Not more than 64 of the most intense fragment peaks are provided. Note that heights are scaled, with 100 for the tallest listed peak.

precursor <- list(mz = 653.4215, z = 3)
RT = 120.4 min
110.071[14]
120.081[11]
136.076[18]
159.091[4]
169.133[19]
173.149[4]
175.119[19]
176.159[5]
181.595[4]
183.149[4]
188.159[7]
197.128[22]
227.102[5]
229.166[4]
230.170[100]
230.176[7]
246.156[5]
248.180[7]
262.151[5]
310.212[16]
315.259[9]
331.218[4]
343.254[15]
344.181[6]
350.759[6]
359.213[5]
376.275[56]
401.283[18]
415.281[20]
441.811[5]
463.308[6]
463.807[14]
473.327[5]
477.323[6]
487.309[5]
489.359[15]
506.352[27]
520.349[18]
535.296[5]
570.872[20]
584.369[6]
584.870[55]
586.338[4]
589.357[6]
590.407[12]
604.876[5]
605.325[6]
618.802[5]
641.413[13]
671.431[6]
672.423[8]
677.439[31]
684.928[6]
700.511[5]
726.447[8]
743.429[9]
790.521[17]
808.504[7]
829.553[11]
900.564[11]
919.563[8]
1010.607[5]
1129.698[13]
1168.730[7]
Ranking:
1) [+229.1629]-IK[+229.1629]EPLEISTLK[+229.1629] 99%
Modified residues: a TMT 6/10/11-plex tag on the N-terminus, a TMT 6/10/11-plex tag on K2 and a TMT 6/10/11-plex tag on K11 | Calculated monoisotopic mass: 1957.2432 Da | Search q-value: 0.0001
Identified fragments:
- 227.102: int. EP
- 230.170: whole tag
- 315.259: a1
- 343.254: b1
- 350.759: b2++
- 376.275: y1
- 415.281: b3++
- 463.807: b4++
- 487.309: int. K[+229.1629]E
- 489.359: y2
- 520.349: b5++
- 584.870: b6++
- 590.407: y3
- 641.413: b7++
- 677.439: y4
- 684.928: b8++
- 700.511: b2
- 726.447: b9-H2O++
- 790.521: y5
- 808.504: y10++
- 829.553: b3
- 919.563: y6
- 1129.698: y8
- 1168.730: b6

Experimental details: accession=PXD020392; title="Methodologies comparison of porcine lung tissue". Material from Sus scrofa domesticus was analysed. Cleavage enzyme: trypsin. Acquisition: HCD on Orbitrap Fusion Lumos.